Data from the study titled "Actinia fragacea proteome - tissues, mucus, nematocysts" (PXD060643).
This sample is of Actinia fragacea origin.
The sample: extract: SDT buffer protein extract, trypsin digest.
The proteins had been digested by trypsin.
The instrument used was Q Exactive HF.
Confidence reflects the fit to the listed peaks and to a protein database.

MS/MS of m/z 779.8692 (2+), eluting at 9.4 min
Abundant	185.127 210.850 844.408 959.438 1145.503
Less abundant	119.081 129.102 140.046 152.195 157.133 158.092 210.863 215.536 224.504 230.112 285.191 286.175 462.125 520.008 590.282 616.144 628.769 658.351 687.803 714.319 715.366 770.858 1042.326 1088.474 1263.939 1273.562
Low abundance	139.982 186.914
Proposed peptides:
- IATQGEN(deam)GESTSHVK (prob. 99%)
Molecular formula: C63H103N19O27 | Precursor error: -2.1 ppm | Explained intensity: 65% | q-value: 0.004 | From protein: guanylate kinase (LOC116288068, A0A6P8H575) | Residues: 753-767 | Measured neutral mass: 1557.724 Da | Order taken from the database: I1-A2, G8-E9, S10-K15
Assignments:
ion	m/z
y6	658.351
y8	844.408
y9	959.438
y10	1088.474
y11	1145.503
y12	1273.562
y13^2+	687.803
b2	185.127
b3	286.175
y1-H2O	129.102
y12-NH3^2+	628.769
y14-H2O^2+	714.319
a2	157.133
precursor-H2O^2+	770.858
int(TQ)	230.112